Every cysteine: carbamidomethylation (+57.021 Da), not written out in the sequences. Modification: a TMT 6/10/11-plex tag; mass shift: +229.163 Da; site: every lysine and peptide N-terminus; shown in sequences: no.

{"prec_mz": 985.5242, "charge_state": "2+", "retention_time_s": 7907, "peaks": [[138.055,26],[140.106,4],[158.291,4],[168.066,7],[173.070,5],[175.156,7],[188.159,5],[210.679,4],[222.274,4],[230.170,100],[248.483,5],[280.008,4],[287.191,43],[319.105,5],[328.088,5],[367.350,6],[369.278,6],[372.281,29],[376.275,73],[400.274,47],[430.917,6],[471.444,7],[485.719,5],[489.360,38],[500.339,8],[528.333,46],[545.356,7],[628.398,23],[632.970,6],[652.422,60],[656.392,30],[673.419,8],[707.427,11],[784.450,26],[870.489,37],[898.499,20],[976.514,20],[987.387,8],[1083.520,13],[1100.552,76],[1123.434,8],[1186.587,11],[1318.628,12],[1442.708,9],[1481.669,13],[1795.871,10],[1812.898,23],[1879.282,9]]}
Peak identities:
tag ion: 230.170
b8: 1100.552
y1: 376.275
y3: 652.422
b2: 400.274
b3: 528.333
b1: 287.191
y2: 489.360
y4: 870.489
b4: 656.392
a2: 372.281
b5: 784.450
a4: 628.398
b6: 898.499
precursor-H2O²⁺: 976.514
b8-NH3: 1083.520
b9: 1318.628
y7: 1186.587
y9: 1442.708
a3: 500.339
Assignment: GLQQQNSDW(diox)YLK (confidence 0.90)
PTMs: dioxidation on W9
Formula: C82[13C]8H138N20[15N]2O27
Mass error: +1.4 ppm
Share of listed intensity explained: 77%
Bonds covered: 10 of 11
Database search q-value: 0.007
Source protein: Ras GTPase-activating-like protein IQGAP1 (IQGAP1, P46940)
Location: 337-348
Order not fixed by the main ion series: S7-D8

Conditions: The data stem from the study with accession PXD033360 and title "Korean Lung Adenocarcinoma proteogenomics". Biological source: Homo sapiens. Proteolytic enzyme: trypsin. The spectra come from Q Exactive, and fragmentation was by HCD.